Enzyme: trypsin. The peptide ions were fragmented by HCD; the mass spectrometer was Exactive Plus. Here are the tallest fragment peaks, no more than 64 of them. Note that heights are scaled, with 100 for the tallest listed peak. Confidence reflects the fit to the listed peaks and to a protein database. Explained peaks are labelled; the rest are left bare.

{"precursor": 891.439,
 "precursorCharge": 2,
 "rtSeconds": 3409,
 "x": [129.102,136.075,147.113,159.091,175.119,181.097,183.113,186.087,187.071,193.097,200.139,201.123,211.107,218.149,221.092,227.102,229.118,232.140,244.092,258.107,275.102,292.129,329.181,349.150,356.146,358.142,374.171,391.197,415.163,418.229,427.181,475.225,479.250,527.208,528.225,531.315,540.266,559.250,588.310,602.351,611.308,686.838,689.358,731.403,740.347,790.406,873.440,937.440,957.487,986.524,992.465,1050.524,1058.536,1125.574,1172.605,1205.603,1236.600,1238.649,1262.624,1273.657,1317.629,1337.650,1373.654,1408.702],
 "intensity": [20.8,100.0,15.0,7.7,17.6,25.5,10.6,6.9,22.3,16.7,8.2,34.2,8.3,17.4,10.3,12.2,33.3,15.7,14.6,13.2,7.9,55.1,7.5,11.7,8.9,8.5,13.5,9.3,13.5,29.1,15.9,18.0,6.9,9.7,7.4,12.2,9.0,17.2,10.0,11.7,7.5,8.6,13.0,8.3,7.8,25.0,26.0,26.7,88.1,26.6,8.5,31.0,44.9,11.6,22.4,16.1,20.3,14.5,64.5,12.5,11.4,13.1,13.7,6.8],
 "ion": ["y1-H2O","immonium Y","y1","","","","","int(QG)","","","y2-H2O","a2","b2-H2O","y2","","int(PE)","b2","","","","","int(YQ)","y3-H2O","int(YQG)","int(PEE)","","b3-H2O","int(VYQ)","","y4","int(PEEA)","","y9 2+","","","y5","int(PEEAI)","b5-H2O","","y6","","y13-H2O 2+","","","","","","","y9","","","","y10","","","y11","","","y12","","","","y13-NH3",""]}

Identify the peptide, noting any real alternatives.
EVYQGFTPEEAIAEAK [90%]

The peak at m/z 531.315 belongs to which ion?
m/z 531.315 is identified as y5, representing the last 5 residues (IAEAK), charge 1+.

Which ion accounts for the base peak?
m/z 136.075 is assigned as immonium Y, that is, the immonium ion of tyrosine.

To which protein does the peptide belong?
4Fe-4S ferredoxin, iron-sulfur binding protein (Moth_1194, Q2RJ81), residues 610 to 625 (not unique: other genes encoding it, 3).